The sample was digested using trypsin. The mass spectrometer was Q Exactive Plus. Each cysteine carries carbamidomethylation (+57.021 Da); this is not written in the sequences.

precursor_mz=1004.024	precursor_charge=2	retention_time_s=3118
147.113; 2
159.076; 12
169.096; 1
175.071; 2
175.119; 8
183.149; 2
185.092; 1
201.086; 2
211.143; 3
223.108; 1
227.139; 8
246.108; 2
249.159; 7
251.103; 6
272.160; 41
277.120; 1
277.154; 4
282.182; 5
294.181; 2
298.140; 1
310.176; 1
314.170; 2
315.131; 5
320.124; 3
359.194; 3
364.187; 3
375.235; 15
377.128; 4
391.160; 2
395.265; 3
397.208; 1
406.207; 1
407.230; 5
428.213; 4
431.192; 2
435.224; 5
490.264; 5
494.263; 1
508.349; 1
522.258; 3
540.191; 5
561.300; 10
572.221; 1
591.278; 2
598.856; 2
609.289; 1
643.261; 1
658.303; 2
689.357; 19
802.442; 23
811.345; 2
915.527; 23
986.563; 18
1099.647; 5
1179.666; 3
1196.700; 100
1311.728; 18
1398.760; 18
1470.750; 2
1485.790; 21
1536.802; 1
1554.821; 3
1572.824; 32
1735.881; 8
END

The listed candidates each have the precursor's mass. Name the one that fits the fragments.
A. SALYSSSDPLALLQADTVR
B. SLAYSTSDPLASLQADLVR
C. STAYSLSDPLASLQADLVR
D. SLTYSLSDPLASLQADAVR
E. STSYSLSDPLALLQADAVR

Option A, SALYSSSDPLALLQADTVR.

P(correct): 99%
Assigned peaks: 175.119 y1 +R | 375.235 y3 +TV | 490.264 y4 +D | 561.300 y5 +A | 689.357 y6 +Q | 802.442 y7 +L | 915.527 y8 +L | 986.563 y9 +A | 1099.647 y10 +L | 1196.700 y11 +P | 598.856 y11(2+) | 1311.728 y12 +D | 1398.760 y13 +S | 1485.790 y14 +S | 1572.824 y15 +S | 1735.881 y16 +Y | 159.076 b2 +SA | 272.160 b3 +L | 435.224 b4 +Y | 522.258 b5 +S | 609.289 b6 +S | 811.345 b8 +SD | 1179.666 y11-NH3 | 1554.821 y15-H2O | 591.278 b6-H2O | 407.230 a4 | 494.263 a5 | 175.071 int. SS | 183.149 int. PL-CO | 211.143 int. PL | 223.108 int. YS-CO | 249.159 int. LY-CO | 251.103 int. YS | 277.154 int. LY | 282.182 int. PLA | 315.131 int. QAD | 364.187 int. LYS | 377.128 int. SSSD | 395.265 int. PLAL | 397.208 int. DPLA | 428.213 int. LQAD | 508.349 int. PLALL